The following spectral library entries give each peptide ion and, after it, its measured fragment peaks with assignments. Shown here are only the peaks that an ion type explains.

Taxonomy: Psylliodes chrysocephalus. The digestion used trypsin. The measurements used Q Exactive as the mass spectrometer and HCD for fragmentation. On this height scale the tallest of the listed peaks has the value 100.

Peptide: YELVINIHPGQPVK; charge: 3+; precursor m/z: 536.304
129.102 6 y1-18
130.086 6 y1-17
136.076 100 imm(Y)
147.113 9 y1
169.133 3 internal-PV-28
185.165 25 internal-LV-28
197.129 4 internal-PV
200.140 4 internal-IN-28
213.160 17 internal-LV
215.140 7 internal-EL-28
228.134 10 internal-IN
243.134 9 internal-EL
251.150 4 internal-IH
265.118 64 a2
283.141 4 internal-PGQ
293.113 45 b2
327.201 7 internal-VIN
342.201 4 internal-ELV
343.234 15 y3
381.718 4 y7(2+)
406.198 6 b3
440.284 5 internal-LVIN
495.279 9 y9(2+)
528.310 7 y5
551.822 23 y10(2+)
601.355 10 y11(2+)
625.368 43 y6
657.899 11 y12(2+)
762.425 17 y7
875.515 4 y8
989.553 13 y9
1102.637 10 y10
How sure: firm, 99%

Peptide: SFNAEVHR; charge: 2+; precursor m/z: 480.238
72.082 10 imm(V)
84.045 6 imm(E-18)
87.056 7 imm(N)
110.072 12 imm(H)
120.081 13 imm(F)
175.119 35 y1
207.113 100 a2
235.108 12 b2
312.176 8 y2
363.185 8 y6(2+)
411.246 14 y3
540.283 12 y4
611.322 24 y5
725.371 44 y6
How sure: firm, 99%

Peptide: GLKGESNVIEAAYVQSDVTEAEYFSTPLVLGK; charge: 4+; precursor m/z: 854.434
243.134 15 internal-IE
283.144 18 internal-YF-28
302.135 10 internal-SDV
310.212 14 internal-PLV
311.139 10 internal-YF
317.218 55 y3
331.126 10 internal-ESN
393.211 12 b8(2+)
416.286 20 y4
430.193 16 internal-ESNV
449.751 13 b9(2+)
485.271 9 b5
514.281 30 b10(2+)
549.793 33 b11(2+)
585.311 22 b12(2+)
626.425 88 y6
666.840 13 b13(2+)
686.348 23 b7
727.475 43 y7
785.417 65 b8
814.506 100 y8
881.431 17 b17(2+)
898.507 23 b9
961.575 91 y9
1009.519 9 b10-18
1027.546 23 b10
1081.538 9 b21(2+)
1098.581 19 b11
1124.640 52 y10
1169.613 56 b12
1253.677 25 y11
1324.720 22 y12
1332.672 25 b13
1431.760 15 b14
1453.751 11 y13
1554.808 16 y14
How sure: good, 90%

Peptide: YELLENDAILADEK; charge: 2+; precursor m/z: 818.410
129.103 6 y1-18
130.086 2 y1-17
136.076 34 imm(Y)
147.113 6 y1
199.181 14 internal-LL-28
215.139 10 internal-EL-28
227.175 10 internal-LL
243.134 17 internal-EL
258.145 8 y2-18
265.118 42 a2
276.155 12 y2
293.113 100 b2
298.212 2 internal-AIL
300.155 4 internal-DAI
301.116 3 internal-NDA
356.220 5 internal-ELL
391.182 11 y3
406.197 39 b3
462.219 20 y4
491.287 3 a4
519.284 3 b4
575.303 25 y5
672.351 4 y12(2+)
688.391 9 y6
759.424 9 y7
762.362 2 b6
874.451 9 y8
988.493 23 y9
1099.527 6 y10-18
1117.538 39 y10
1230.619 25 y11
1343.707 15 y12
How sure: firm, 99%

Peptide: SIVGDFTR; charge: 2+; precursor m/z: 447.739
72.081 20 imm(V)
74.061 3 imm(T)
86.097 45 imm(L/I)
120.081 14 imm(F)
129.102 10 internal-VG-28
157.097 2 internal-VG
158.093 2 y1-17
173.128 100 a2
175.119 9 y1
183.113 3 b2-18
185.165 5 internal-IV-28
201.123 38 b2
213.160 2 internal-IV
347.678 2 y6(2+)
423.233 9 y3
538.262 3 y4
595.283 24 y5
694.352 29 y6
How sure: firm, 98%

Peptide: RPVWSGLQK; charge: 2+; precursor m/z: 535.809
84.045 24 imm(Q-17)
84.081 39 imm(K-17)
86.097 65 imm(L/I)
101.071 45 imm(Q)
129.102 100 y1-18
130.086 32 y1-17
147.113 91 y1
197.129 4 internal-PV
242.150 6 internal-LQ
257.161 30 y2-18
258.145 66 y2-17
261.154 4 b4-18(2+)
275.172 19 y2
333.178 11 b6-18(2+)
353.230 5 b3
511.316 5 a4
526.803 13 p-18(2+)
527.298 54 p-17(2+)
539.312 4 b4
626.341 4 b5
683.363 59 b6
768.453 39 a7
796.447 83 b7
896.512 13 a8
914.514 4 y8
924.503 38 b8
How sure: firm, 99%